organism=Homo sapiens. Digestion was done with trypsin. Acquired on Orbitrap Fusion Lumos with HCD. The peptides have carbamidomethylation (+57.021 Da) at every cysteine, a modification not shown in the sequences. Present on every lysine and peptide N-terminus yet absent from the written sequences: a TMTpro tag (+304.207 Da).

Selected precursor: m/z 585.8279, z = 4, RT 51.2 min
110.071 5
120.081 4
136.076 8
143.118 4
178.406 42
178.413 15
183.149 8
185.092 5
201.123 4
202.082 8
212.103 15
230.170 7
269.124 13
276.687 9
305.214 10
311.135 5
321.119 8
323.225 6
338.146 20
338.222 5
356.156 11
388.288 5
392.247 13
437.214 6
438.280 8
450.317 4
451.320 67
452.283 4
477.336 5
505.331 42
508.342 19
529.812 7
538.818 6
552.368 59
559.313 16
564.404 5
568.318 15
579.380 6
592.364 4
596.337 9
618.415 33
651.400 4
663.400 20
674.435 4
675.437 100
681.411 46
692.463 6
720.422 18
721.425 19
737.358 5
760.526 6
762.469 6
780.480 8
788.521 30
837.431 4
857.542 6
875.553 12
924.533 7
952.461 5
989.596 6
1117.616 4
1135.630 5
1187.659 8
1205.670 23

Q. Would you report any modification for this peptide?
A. No, none to report.

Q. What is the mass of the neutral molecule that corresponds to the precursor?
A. 2339.282 Da; that is (m/z − 1.00728) times 4.

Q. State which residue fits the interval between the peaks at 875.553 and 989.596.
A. Peak-to-peak difference 114.043; matches asparagine (N), residue mass 114.043.

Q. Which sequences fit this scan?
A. SLLGLSNSEPNGSVETK (confidence 99%)

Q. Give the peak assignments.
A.
201.123  internal LS
202.082  internal SN
212.103  internal PN
269.124  internal PNG
276.687  y2^2
305.214  whole tag
356.156  internal PNGS
392.247  b1
451.320  y1
477.336  a2
505.331  b2
552.368  y2
559.313  y8-H2O^2
568.318  y8^2
618.415  b3
663.400  y3-H2O
675.437  b4
681.411  y3
760.526  a5
762.469  y4-H2O
780.480  y4
788.521  b5
857.542  b6-H2O
875.553  b6
924.533  y6
989.596  b7
1117.616  y8-H2O
1135.630  y8
1187.659  b9-H2O
1205.670  b9